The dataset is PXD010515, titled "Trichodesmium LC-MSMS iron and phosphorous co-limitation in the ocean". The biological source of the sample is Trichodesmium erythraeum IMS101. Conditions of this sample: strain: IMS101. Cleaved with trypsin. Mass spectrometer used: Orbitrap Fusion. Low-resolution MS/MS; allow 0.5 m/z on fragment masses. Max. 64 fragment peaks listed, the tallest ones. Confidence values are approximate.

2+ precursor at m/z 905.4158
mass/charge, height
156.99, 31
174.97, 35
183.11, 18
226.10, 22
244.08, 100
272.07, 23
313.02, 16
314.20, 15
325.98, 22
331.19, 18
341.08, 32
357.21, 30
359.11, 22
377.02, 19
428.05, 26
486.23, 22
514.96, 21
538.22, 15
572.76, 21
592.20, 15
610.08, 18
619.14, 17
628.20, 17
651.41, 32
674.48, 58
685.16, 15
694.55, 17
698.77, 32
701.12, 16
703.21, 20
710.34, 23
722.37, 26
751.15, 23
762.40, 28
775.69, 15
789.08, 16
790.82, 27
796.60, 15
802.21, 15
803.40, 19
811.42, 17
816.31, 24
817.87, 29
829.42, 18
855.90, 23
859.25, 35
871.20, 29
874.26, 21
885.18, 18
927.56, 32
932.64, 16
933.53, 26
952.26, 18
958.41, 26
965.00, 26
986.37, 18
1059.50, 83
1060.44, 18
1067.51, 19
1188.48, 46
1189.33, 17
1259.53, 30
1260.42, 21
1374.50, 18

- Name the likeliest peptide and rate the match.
  SSSSSDAETEELTELPK (confidence 99%)

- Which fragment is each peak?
  156.99: b2-18, 174.97: b2, 226.10: y2-18, 244.08: y2, 357.21: y3, 486.23: y4, 751.15: b8, 811.42: y7-18, 829.42: y7, 958.41: y8, 1059.50: y9, 1060.44: y9 M+1, 1188.48: y10, 1189.33: y10 M+1, 1259.53: y11, 1260.42: y11 M+1, 1374.50: y12